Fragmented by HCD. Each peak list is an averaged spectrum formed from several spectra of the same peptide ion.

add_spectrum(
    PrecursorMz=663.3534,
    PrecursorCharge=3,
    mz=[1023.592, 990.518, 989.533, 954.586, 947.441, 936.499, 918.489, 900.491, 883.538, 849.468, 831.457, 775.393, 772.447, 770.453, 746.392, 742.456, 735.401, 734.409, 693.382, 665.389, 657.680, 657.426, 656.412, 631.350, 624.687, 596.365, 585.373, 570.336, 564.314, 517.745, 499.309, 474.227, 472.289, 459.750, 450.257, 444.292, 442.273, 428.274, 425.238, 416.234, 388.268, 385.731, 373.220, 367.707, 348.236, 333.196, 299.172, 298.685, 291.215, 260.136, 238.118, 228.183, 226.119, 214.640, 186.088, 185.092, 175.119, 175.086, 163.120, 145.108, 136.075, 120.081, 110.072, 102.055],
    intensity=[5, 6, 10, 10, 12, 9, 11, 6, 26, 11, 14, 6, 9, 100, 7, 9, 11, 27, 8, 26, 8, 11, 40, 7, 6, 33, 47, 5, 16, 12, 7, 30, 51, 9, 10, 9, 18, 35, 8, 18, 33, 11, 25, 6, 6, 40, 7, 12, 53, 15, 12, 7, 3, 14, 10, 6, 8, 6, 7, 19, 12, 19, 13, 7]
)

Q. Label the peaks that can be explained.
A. 110.072 is immonium H; 145.108 is whole tag; 185.092 is internal-SP; 186.088 is internal-AN; 214.640 is y2++; 260.136 is b1; 291.215 is y1; 298.685 is y4++; 299.172 is internal-LAN; 333.196 is y5-H3PO4++; 373.220 is b2; 425.238 is y7-H3PO4++; 428.274 is y2; 444.292 is a3; 472.289 is b3; 474.227 is y7++; 499.309 is y3; 517.745 is y8++; 585.373 is b4; 596.365 is y4; 656.412 is b5; 657.426 is b5 iso1; 657.680 is parent-NH3+++; 665.389 is y5-H3PO4; 742.456 is a6; 770.453 is b6; 849.468 is y7-H3PO4; 883.538 is b7; 936.499 is y8-H3PO4; 947.441 is y7; 1023.592 is b9-H2O

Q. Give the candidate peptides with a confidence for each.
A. [iTRAQ4plex]-DLVLANLASPSS[Phospho]PAHK[iTRAQ4plex]
Confidence: probable
Other candidates: n/a

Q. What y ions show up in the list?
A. y1, y2, y3, y4, y7 and y8.

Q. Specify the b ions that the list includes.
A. b1, b2, b3, b4, b5, b6 and b7.

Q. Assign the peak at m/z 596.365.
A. The ion at m/z 596.365 is y4, corresponding to the last 4 residues (PAHK), charge 1+.